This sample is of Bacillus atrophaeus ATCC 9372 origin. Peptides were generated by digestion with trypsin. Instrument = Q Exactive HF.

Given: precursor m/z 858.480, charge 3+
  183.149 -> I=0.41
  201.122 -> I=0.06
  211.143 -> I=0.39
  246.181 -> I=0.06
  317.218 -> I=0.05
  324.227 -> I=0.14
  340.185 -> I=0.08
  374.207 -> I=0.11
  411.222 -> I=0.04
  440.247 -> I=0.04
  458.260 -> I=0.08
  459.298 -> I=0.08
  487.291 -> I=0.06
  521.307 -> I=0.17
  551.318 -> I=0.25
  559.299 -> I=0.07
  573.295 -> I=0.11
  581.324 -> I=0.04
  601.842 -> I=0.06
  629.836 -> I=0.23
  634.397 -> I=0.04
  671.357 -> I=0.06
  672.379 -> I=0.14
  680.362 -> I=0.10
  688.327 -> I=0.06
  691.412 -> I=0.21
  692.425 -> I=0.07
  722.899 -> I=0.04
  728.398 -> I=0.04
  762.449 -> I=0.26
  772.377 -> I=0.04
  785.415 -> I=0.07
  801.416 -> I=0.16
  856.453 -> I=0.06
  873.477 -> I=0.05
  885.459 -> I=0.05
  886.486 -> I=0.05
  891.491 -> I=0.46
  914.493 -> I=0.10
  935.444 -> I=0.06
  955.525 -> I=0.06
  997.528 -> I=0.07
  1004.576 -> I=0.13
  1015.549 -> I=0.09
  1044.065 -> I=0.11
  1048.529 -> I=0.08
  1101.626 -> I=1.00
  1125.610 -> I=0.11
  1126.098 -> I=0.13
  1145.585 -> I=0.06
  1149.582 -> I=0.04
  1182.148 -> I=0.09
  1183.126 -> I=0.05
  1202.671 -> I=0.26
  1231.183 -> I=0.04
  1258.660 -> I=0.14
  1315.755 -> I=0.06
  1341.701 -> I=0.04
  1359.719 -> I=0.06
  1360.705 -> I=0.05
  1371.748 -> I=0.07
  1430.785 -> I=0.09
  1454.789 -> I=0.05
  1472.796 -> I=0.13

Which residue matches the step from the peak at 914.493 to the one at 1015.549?
The distance between the peaks is 101.056, which fits the residue mass of threonine (T), 101.048.

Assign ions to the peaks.
1101.626 -> y11, 891.491 -> y9, 183.149 -> a2, 211.143 -> b2, 1202.671 -> y12, 762.449 -> y8, 551.318 -> y11++, 629.836 -> b11++, 691.412 -> y7, 521.307 -> y5, 801.416 -> b7, 324.227 -> b3, 1258.660 -> b11, 1004.576 -> y10, 1472.796 -> b13, 1044.065 -> y20++, 1125.610 -> y21++, 374.207 -> int(PLY), 914.493 -> b8, 1430.785 -> y14, 1182.148 -> y22++, 1015.549 -> b9, 340.185 -> int(PIE), 458.260 -> int(LTKD), 459.298 -> a4, 1371.748 -> b12, 997.528 -> b9-H2O, 487.291 -> b4, 246.181 -> y2, 688.327 -> int(PLYGQE), 1315.755 -> y13, 601.842 -> y12++, 317.218 -> y3, 873.477 -> y9-H2O, 1454.789 -> b13-H2O, 411.222 -> int(PIEA), 581.324 -> int(PIEAGI), 634.397 -> y6

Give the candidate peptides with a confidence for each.
1. LPLYGQELTKDITPIEAGIGFAVK: 0.98

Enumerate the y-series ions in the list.
y2, y3, y5, y6, y7, y8, y9, y10, y11, y12, y13, y14, y20, y21 and y22.

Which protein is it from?
Aminomethyltransferase (gcvT, A0ABN3ZFM5), residues 237 to 260.

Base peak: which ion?
The annotation at m/z 1101.626 is y11, which stands for the last 11 residues (PIEAGIGFAVK), charge 1+.

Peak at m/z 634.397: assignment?
The ion at m/z 634.397 is y6, corresponding to the last 6 residues (IGFAVK), charge 1+.